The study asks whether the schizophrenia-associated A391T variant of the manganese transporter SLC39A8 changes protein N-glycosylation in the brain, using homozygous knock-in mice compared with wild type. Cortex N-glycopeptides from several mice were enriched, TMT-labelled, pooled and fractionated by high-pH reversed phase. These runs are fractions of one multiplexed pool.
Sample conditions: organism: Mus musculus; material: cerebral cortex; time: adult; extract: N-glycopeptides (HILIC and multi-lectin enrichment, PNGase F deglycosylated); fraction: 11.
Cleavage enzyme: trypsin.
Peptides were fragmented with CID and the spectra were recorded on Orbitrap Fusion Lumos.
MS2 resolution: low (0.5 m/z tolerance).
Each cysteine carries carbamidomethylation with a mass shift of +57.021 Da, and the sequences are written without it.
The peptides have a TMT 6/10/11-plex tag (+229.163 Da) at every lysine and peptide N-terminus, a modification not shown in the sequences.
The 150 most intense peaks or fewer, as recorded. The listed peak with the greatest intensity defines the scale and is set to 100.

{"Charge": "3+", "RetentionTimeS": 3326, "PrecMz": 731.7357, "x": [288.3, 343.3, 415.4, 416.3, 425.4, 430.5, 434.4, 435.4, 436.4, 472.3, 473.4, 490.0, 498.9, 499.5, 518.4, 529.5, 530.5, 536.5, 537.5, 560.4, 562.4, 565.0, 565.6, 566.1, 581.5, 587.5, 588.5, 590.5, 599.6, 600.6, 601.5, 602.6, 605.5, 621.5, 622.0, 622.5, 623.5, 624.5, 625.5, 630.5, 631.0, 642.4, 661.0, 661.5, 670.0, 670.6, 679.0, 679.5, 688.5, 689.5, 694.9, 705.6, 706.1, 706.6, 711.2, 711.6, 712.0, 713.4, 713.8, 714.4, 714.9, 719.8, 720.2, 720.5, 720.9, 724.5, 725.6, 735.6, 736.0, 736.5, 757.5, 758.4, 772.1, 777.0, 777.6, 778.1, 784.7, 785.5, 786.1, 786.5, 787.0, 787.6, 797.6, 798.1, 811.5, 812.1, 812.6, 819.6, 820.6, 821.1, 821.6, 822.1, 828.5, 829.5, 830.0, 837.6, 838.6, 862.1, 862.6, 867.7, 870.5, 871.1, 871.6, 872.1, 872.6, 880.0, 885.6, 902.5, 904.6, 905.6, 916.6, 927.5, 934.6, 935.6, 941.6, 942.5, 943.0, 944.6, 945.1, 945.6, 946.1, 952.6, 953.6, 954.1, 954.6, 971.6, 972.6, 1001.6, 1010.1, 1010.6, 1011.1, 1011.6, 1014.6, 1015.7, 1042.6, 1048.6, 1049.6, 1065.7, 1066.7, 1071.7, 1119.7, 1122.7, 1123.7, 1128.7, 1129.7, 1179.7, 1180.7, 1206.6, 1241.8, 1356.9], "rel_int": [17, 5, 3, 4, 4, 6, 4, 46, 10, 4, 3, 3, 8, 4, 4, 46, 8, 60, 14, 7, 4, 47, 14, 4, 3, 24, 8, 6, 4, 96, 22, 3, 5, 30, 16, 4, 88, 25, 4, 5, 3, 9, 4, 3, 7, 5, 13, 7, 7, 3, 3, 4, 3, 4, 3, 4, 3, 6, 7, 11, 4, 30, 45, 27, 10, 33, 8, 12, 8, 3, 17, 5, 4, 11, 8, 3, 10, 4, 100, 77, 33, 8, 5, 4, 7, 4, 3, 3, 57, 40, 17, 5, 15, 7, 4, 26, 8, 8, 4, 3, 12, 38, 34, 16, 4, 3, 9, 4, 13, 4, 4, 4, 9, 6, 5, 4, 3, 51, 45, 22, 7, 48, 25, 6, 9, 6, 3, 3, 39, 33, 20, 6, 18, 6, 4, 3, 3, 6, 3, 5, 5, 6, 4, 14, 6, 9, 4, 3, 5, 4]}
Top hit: TVVAPSTEGGLN[+0.9840]LTSTFLR 0.98
Mods: deamidation on N12 | Molecular formula: C94[13C]4H162N23[15N]O32 | Share of listed intensity explained: 55% | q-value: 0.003 | Residues whose order the peaks leave open: T1-V2, P5-S6
Fragment matches:
- y2+, 288.3
- b2+, 430.5
- y3+, 435.4
- y3+ isotope, 436.4
- y4-H2O+, 518.4
- b3+, 529.5
- b3+ isotope, 530.5
- y4+, 536.5
- y4+ isotope, 537.5
- b10++, 565.0
- y11++, 590.5
- b4+, 600.6
- b4+ isotope, 601.5
- y5-H2O+, 605.5
- b11++, 621.5
- y5+, 623.5
- y5+ isotope, 624.5
- b12++, 679.0
- y6+, 724.5
- y6+ isotope, 725.6
- b13++, 735.6
- b14-H2O++, 777.0
- b6+, 784.7
- b6+ isotope, 785.5
- b14++, 786.1
- y15++, 797.6
- b15-H2O++ or y7-NH3+, 820.6
- y7+, 837.6
- y7+ isotope, 838.6
- b7-H2O+, 867.7
- b16-H2O++, 871.1
- b7+, 885.6
- y8-H2O+, 934.6
- b17-H2O++, 944.6
- y8+, 952.6
- y8+ isotope, 953.6
- b18++, 1010.1
- b8+, 1014.6
- b8+ isotope, 1015.7
- y9+, 1065.7
- y9+ isotope, 1066.7
- b9+, 1071.7
- y10+, 1122.7
- y10+ isotope, 1123.7
- b10+, 1128.7
- b10+ isotope, 1129.7
- y11+, 1179.7
- y11+ isotope, 1180.7
- b11+, 1241.8
- b12+, 1356.9